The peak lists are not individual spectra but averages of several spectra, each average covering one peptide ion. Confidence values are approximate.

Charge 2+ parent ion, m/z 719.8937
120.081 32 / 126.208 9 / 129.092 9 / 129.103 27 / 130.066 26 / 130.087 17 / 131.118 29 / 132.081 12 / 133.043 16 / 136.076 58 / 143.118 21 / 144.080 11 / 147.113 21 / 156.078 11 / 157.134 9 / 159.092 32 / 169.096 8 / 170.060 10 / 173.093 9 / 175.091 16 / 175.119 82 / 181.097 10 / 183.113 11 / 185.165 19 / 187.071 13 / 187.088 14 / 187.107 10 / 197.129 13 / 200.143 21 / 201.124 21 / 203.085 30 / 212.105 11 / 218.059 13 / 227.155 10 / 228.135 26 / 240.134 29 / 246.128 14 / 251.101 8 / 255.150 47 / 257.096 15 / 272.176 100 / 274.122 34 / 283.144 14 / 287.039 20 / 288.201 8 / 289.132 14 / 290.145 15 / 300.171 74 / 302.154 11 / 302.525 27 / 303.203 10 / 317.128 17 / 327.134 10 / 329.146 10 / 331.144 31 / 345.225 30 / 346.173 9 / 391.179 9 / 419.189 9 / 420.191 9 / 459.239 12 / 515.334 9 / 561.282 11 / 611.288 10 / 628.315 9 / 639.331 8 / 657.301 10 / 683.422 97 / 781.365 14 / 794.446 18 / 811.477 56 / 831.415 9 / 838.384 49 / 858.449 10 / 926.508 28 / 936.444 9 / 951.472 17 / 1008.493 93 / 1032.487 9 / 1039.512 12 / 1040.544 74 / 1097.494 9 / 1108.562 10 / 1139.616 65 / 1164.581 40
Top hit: WLVNDQPAGIGIR
Match probability: 0.99
Lower-ranked matches: none close
PTMs: none; Molecular formula: C65H103N19O18; Calculated mass: 1437.7728 Da; Share of listed intensity explained: 37%; Species: Escherichia coli
Fragment annotation: 175.12 = y1 | 288.20 = y2 | 345.23 = y3 | 515.33 = y5 | 683.42 = y7 | 811.48 = y8 | 926.51 = y9 | 1040.54 = y10 | 1139.62 = y11 | 300.17 = b2 | 628.32 = b5 | 794.45 = y8-NH3 | 611.29 = b5-NH3 | 272.18 = a2 | 228.14 = GIG internal | 329.15 = VND internal | 159.09 = imm(W)

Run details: The biological source of the sample is Escherichia coli. Which fragmentation method? HCD.